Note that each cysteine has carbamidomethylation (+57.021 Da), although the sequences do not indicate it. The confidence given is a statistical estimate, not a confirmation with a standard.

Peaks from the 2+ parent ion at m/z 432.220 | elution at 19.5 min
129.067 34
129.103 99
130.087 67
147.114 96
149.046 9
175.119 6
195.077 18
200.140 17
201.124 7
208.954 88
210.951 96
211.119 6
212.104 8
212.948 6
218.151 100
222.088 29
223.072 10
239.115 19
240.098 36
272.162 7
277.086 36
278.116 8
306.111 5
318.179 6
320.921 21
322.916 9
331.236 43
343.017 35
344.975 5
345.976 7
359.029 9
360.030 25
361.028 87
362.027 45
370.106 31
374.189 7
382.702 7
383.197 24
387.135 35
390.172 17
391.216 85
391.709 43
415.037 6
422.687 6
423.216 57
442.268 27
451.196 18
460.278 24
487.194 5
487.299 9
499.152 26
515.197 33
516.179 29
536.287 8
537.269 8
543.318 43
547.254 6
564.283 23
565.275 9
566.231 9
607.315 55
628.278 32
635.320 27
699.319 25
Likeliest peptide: QQM[Oxidation]ELAK
P(correct): 99%
Other possibilities: none found
Modified residues: oxidation on M3; Cleavages seen: 5 of 6; Source protein: Transcription factor SOX-5 (SOX5, P35711); Residues: 236-242; Protein's organism: Homo sapiens; Neutral mass: 862.425 Da
Marked peaks:
| m/z | ion |
|---|---|
| 129.103 | y1-H2O |
| 130.087 | y1-NH3 |
| 147.114 | y1 |
| 200.140 | y2-H2O |
| 201.124 | y2-NH3 |
| 218.151 | y2 |
| 239.115 | b2-H2O |
| 240.098 | b2-NH3 |
| 331.236 | y3 |
| 387.135 | b3-NH3 |
| 390.172 | M[Oxidation]EL internal |
| 423.216 | precursor-H2O++ |
| 442.268 | y4-H2O |
| 460.278 | y4 |
| 515.197 | b4-H2O |
| 516.179 | b4-NH3 |
| 543.318 | y5-CH4SO |
| 607.315 | y5 |
| 628.278 | b5-H2O |
| 699.319 | b6-H2O |

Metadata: Material from Homo sapiens was analysed. The protease used was trypsin. Fragmentation used: HCD.